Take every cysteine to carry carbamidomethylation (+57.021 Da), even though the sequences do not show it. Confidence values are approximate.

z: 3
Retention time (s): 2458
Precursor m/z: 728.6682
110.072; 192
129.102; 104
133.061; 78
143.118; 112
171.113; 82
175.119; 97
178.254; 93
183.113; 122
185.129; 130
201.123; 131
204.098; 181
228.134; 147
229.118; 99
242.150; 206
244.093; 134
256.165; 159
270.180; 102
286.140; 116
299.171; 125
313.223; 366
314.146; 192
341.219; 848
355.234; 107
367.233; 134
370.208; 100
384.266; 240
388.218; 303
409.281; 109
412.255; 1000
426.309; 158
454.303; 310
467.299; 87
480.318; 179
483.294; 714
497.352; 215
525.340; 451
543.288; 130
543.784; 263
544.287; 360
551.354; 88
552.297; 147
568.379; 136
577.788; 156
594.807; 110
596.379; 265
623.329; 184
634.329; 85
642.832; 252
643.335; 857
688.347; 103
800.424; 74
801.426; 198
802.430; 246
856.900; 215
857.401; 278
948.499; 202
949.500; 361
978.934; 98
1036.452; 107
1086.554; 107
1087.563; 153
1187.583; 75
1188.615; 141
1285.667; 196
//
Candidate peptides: not identified
Measured neutral mass: 2182.983 Da

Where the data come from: Source species: Moorella thermoacetica ATCC 39073. Sample conditions: strain: ATCC 39073. The proteins were cleaved with trypsin. MS2 spectra: HCD, acquired on Orbitrap Fusion Lumos.